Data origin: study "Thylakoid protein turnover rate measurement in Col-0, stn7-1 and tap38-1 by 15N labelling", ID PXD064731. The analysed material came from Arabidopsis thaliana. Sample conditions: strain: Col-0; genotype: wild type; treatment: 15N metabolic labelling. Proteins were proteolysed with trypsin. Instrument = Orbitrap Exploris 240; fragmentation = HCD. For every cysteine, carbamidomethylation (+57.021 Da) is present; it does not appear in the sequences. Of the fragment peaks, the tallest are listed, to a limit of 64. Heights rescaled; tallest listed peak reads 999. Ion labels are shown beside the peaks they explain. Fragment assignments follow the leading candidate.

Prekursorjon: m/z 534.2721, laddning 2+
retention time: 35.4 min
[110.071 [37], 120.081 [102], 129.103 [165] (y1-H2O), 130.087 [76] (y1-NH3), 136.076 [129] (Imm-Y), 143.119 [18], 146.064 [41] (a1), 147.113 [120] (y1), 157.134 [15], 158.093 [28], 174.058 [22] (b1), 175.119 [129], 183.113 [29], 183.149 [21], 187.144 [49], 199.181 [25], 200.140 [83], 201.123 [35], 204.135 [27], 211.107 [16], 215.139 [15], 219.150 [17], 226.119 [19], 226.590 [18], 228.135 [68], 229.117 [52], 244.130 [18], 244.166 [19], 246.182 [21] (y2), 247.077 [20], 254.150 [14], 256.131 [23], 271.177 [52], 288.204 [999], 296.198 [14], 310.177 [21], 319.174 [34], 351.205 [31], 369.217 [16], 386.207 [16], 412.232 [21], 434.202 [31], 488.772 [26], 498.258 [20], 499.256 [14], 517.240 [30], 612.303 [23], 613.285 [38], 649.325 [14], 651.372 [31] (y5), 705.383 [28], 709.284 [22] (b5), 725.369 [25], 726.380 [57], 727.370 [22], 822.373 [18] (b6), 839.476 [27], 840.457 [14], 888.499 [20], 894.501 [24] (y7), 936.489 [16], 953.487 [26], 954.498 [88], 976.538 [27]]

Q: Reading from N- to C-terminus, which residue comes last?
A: Residue: lysine (K).

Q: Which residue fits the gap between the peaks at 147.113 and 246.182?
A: Spacing 99.069 -> valine (V), residue mass 99.068.

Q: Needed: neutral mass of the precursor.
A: That works out to 1066.530 Da: (m/z − 1.00728) × 2.

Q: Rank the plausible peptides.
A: [Acetyl]-MDKYELVK
Confidence in the match: 0.90
Other possibilities: none

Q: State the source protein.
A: Serine/threonine-protein kinase SRK2A (SRK2A, P43291), residues 1 to 8; number of other genes with the same peptide: 4.

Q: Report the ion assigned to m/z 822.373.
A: m/z 822.373 is identified as b6, representing the first 6 residues (MDKYEL), charge 1+.

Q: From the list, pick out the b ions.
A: b1, b5 and b6.